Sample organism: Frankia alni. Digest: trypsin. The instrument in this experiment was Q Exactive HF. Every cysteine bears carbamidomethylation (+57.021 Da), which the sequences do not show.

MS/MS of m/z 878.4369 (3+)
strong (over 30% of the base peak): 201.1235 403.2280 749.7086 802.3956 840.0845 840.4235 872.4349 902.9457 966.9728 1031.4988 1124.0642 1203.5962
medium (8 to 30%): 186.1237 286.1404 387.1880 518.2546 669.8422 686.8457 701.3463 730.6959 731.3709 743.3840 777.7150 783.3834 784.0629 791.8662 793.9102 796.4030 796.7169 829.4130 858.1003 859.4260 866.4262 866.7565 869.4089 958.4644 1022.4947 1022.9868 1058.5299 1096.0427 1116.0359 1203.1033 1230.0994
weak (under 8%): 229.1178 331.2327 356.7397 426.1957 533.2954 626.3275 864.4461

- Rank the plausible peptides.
  1. DLGTGKEQSMTITGGSALPRDDIDR: 99%

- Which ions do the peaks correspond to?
  403.2280 y3 +IDR
518.2546 y4 +D
686.8457 y13^2
743.3840 y14^2 +I
793.9102 y15^2 +T
859.4260 y16^2 +M
902.9457 y17^2 +S
966.9728 y18^2 +Q
1031.4988 y19^2 +E
1124.0642 y21^2 +GK
1203.1033 y23^2 +GT
802.3956 y23^3
229.1178 b2 +DL
286.1404 b3 +G
387.1880 b4 +T
701.3463 b7 +GKE
829.4130 b8 +Q
1058.5299 b21^2
1116.0359 b22^2 +D
1230.0994 b24^2 +ID
869.4089 y7-NH3
958.4644 y18-NH3^2
1022.4947 y19-H2O^2
1022.9868 y19-NH3^2
426.1957 b5-H2O
201.1235 a2
872.4349 precursor-H2O^3
186.1237 internal GK
1203.5962 y23^2 M+1